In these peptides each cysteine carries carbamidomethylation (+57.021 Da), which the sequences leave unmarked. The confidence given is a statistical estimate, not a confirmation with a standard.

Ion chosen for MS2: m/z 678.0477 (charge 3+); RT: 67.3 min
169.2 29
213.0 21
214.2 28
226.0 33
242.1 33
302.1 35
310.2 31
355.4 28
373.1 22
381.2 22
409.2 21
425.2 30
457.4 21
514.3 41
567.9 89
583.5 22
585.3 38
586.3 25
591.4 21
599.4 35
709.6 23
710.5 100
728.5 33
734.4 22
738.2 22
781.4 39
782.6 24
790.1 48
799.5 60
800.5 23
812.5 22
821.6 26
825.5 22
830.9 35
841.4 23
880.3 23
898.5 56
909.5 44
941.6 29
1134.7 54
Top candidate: APPSVFAEVPQAQPVLVFK(+8) [high]
Molecular formula: C91[13C]6H150N20[15N]2O25
Share of listed intensity explained: 42%
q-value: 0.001
From protein: Aspartate aminotransferase, cytoplasmic (GOT1, P17174)
Precursor neutral mass: 2031.121 Da
Residues whose order the peaks leave open: A1-P2, P3-F6, A7-E8, P10-Q11, A12-Q13, P14-V15, L16-V17, F18-K19
Peak annotations:
302.1	y2+
514.3	y4+
710.5	y6+
909.5	y8+
1134.7	y10+
567.9	y10++
169.2	b2+
599.4	b6+
799.5	b8+
898.5	b9+
800.5	b8+ isotope

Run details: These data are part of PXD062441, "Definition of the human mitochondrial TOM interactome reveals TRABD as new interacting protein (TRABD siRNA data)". Taxon: Homo sapiens. The sample: strain: HEK293 Flp-In T-REx; material: whole cell lysate; medium: SILAC DMEM high glucose with 10% dialyzed FBS; time: 72 h after siRNA transfection; silac mix: TRABD siRNA versus non-targeting siRNA. The protease used was trypsin. The measurements used Orbitrap Ascend as the mass spectrometer and HCD for fragmentation. Expect fragment mass errors of up to 0.5 m/z.